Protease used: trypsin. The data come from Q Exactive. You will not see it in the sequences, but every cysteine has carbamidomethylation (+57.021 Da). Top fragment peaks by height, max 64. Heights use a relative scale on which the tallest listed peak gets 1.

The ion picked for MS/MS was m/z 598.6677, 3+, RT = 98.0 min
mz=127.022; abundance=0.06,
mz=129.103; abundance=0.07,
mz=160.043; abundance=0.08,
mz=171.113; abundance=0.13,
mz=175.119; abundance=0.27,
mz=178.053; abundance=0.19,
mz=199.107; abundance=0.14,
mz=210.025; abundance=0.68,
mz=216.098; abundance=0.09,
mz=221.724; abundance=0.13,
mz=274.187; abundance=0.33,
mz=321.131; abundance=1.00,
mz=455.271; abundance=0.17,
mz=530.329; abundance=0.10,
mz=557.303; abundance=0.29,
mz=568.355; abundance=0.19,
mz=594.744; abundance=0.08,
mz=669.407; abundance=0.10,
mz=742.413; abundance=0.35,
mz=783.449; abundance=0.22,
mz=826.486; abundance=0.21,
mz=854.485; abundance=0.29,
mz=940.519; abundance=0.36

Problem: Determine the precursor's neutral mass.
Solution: 1792.981 Da, calculated as (m/z − 1.00728) × 3.

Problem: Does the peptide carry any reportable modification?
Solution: No, there is none to report.

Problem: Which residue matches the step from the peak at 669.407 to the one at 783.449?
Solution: Subtraction gives 114.042, which matches the residue mass of asparagine (N) (114.043).

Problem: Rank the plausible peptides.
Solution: RAQVLTNAPTPDELLR 99%

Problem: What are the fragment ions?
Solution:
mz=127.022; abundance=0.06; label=unknown,
mz=129.103; abundance=0.07; label=unknown,
mz=160.043; abundance=0.08; label=unknown,
mz=171.113; abundance=0.13; label=unknown,
mz=175.119; abundance=0.27; label=y1,
mz=178.053; abundance=0.19; label=unknown,
mz=199.107; abundance=0.14; label=unknown,
mz=210.025; abundance=0.68; label=unknown,
mz=216.098; abundance=0.09; label=unknown,
mz=221.724; abundance=0.13; label=unknown,
mz=274.187; abundance=0.33; label=unknown,
mz=321.131; abundance=1.00; label=unknown,
mz=455.271; abundance=0.17; label=b4,
mz=530.329; abundance=0.10; label=y4,
mz=557.303; abundance=0.29; label=unknown,
mz=568.355; abundance=0.19; label=b5,
mz=594.744; abundance=0.08; label=unknown,
mz=669.407; abundance=0.10; label=b6,
mz=742.413; abundance=0.35; label=y6,
mz=783.449; abundance=0.22; label=b7,
mz=826.486; abundance=0.21; label=a8,
mz=854.485; abundance=0.29; label=b8,
mz=940.519; abundance=0.36; label=y8